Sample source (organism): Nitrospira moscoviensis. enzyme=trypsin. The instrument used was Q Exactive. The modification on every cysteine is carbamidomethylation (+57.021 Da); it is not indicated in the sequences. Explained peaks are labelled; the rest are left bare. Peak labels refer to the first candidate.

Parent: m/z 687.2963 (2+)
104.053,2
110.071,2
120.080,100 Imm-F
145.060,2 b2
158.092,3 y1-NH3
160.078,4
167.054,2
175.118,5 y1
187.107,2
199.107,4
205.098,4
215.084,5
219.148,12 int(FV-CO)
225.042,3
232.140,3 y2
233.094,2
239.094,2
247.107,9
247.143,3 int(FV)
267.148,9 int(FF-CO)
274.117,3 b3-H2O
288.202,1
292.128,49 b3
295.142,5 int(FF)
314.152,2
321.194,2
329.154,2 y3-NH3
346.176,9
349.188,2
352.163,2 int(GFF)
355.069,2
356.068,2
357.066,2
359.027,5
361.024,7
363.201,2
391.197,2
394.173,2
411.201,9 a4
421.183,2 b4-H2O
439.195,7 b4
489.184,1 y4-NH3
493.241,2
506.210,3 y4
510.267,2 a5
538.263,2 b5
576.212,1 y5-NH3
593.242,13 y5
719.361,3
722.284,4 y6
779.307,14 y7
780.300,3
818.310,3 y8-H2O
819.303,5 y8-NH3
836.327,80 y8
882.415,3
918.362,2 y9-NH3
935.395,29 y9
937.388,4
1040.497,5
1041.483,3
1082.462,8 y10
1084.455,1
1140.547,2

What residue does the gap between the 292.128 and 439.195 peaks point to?
The match is phenylalanine (F): gap 147.067, residue mass 147.068.

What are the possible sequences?
SGFFVGGESCNGR
Estimated confidence: high, 99%

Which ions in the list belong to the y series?
y1, y2, y4, y5, y6, y7, y8, y9 and y10.

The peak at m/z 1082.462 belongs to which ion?
Ion: y10. m/z: 1082.462. Corresponds to the last 10 residues (FVGGESCNGR), charge 1+.

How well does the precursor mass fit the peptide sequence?
From the calculated m/z, 687.2988, an error of -3.6 ppm follows.

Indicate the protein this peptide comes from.
Putative Response regulator, CheY-like (NITMOv2_4091, A0A0K2GHP0), residues 6 to 18.